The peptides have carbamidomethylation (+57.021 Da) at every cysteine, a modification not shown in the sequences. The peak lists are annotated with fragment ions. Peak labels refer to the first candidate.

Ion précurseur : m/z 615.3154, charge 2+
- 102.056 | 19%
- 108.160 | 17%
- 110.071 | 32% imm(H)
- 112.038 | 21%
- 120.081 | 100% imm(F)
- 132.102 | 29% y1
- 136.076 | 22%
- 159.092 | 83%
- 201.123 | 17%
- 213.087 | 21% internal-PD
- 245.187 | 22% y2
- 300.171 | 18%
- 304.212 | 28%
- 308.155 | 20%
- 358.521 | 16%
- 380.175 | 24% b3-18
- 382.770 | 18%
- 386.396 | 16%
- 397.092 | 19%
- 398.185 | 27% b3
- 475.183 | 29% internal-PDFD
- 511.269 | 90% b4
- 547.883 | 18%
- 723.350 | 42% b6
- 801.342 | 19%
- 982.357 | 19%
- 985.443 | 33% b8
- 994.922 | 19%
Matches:
#1 HLM[+15.9949]LPDFDLL (prob. 0.98)
PTMs: oxidation on M3
Molecular formula: C57H88N12O16S
Calculated mass: 1228.6162 Da
Precursor error: +0.0 ppm
Explained intensity: 54%
Bonds covered: 5 of 9
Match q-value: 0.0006
Source protein: X-ray repair cross-complementing protein 5 (XRCC5, P13010)
Taxon: Homo sapiens
Neutral mass: 1228.616 Da
Residues the ladder does not order: H1-M3, P5-D6, F7-D8

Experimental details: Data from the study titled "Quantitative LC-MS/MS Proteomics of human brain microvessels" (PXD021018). Biological source: Homo sapiens. The sample: material: brain microvessels; extract: tryptic peptides (FASP). The digestion used trypsin. Instrument: Q Exactive HF; fragmentation: HCD.